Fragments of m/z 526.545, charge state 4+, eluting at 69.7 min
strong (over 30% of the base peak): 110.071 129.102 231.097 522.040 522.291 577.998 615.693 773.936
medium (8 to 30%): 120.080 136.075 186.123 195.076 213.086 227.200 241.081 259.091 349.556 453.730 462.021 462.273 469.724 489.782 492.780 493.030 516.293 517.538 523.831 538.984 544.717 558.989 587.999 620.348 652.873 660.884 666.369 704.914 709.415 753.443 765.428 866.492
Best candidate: EEIGKELEELRARLLPHA
Confidence: 90%
Mods: none
Bonds covered: 7 of 17
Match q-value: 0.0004
Protein: Apolipoprotein A-IV (APOA4, P06727)
Protein positions: 100-117
Taxon: Homo sapiens
Neutral mass: 2102.151 Da
Fragment annotation: 110.071 is imm. H, 186.123 is int GK, 231.097 is a2, 241.081 is b2-H2O, 259.091 is b2, 349.556 is y9+++, 462.021 is y16++++, 462.273 is y16++++ 13C, 516.293 is y13+++, 522.040 is precursor-H2O++++, 522.291 is precursor-NH3++++, 523.831 is y9++, 558.989 is y14+++, 577.998 is y15+++, 615.693 is y16+++, 652.873 is y11++, 709.415 is y12++, 765.428 is y13-NH3++, 773.936 is y13++, 866.492 is y15++

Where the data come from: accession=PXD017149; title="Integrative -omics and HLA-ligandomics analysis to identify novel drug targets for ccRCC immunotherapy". The specimen is from Homo sapiens. Experimental condition: material: tumor tissue; clinical group: clear cell renal cell carcinoma; extract: HLA class II peptides (Tü39 and L243 immunoprecipitation). The peptides were measured without protease digestion. Fragment spectra were generated by HCD and measured on LTQ Orbitrap.